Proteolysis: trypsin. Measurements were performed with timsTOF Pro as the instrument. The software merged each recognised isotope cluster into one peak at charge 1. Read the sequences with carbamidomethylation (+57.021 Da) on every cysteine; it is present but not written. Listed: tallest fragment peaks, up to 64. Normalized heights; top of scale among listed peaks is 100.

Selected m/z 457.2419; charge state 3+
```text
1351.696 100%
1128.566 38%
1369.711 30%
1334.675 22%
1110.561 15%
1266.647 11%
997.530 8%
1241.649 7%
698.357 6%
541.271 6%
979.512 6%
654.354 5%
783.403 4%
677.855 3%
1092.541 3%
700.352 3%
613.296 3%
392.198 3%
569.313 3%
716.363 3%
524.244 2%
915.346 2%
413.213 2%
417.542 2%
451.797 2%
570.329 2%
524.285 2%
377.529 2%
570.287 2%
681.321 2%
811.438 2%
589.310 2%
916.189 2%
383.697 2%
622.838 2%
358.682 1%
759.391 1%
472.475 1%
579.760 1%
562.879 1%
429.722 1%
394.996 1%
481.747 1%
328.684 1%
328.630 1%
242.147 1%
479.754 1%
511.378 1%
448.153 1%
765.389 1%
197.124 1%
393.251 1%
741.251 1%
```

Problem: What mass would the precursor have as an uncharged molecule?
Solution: In daltons, 1368.704, from (m/z − 1.00728) × 3.

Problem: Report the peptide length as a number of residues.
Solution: It has 10 residues.

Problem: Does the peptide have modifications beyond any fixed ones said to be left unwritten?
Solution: Yes, the following: hydroxyisobutyrylation on K4.

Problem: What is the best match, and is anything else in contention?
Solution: QIMK[hydroxyisobutyryl]EIQEHK, probability 90%

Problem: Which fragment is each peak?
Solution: 1128.566 -> y8 | 1369.711 -> p | 1110.561 -> y8-H2O | 997.530 -> y7 | 1241.649 -> y9 | 698.357 -> b5-H2O | 541.271 -> y4 | 979.512 -> y7-H2O | 654.354 -> y5 | 783.403 -> y6 | 392.198 -> y6^2 | 569.313 -> b4-H2O | 716.363 -> b5 | 524.244 -> y4-NH3 | 413.213 -> y3 | 811.438 -> b6-H2O | 358.682 -> b5^2 | 242.147 -> b2 | 765.389 -> y6-H2O

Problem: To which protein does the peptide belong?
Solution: Septin-7 (Septin7, O55131), residues 209 to 218.